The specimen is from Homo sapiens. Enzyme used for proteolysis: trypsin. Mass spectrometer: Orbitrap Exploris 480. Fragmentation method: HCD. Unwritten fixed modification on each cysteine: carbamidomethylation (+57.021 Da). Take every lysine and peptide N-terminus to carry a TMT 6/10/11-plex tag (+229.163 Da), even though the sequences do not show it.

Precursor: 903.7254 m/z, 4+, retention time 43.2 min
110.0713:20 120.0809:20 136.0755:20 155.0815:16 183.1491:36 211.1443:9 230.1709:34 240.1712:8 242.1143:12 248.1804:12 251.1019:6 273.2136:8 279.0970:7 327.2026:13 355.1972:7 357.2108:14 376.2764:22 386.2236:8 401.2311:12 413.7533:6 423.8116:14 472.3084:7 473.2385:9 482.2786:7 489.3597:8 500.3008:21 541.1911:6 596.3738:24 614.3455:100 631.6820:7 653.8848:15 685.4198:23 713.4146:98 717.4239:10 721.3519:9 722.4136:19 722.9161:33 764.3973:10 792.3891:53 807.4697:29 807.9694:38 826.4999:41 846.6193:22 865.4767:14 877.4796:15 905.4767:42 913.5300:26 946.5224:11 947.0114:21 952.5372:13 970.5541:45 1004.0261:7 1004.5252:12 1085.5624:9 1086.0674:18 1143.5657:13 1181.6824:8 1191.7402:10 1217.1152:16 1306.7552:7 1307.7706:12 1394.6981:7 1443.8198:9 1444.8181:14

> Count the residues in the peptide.
26 residues in total.

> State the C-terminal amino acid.
Lysine (K)

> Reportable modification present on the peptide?
Nope.

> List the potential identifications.
NGVNVISGPIFDYDYDGLHDTEDKIK (confidence 0.99)

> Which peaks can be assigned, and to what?
- b4, 614.3455
- b5, 713.4146
- b8, 970.5541
- b6, 826.4999
- y10++ isotope, 807.9694
- internal-PI-CO, 183.1491
- intact tag, 230.1709
- y8++ isotope, 722.9161
- y10++, 807.4697
- b7, 913.5300
- y6++, 596.3738
- a5, 685.4198
- y1, 376.2764
- y3, 846.6193
- b3, 500.3008
- H immonium, 110.0713
- Y immonium, 136.0755
- F immonium, 120.0809
- y8++, 722.4136
- y14++ isotope, 1086.0674
- internal-GP, 155.0815
- y7++, 653.8848
- y3++, 423.8116
- internal-VISG, 357.2108
- y8 isotope, 1444.8181
- internal-NVI, 327.2026
- b8-H2O, 952.5372
- y13++ isotope, 1004.5252
- internal-SGP, 242.1143
- b2, 401.2311
- y12++, 946.5224
- y6, 1191.7402
- internal-PIFD, 473.2385
- y14++, 1085.5624
- internal-PI, 211.1443
- y8, 1443.8198
- y2, 489.3597
- internal-DY, 279.0970
- a3, 472.3084
- y13++, 1004.0261
- internal-ISGP, 355.1972
- y7, 1306.7552
- internal-DY-CO, 251.1019
- internal-FDYD, 541.1911

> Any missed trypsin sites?
Missed cleavage count: 1; located after K24.

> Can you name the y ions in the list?
y1, y2, y3, y6, y7, y8, y10, y12, y13 and y14.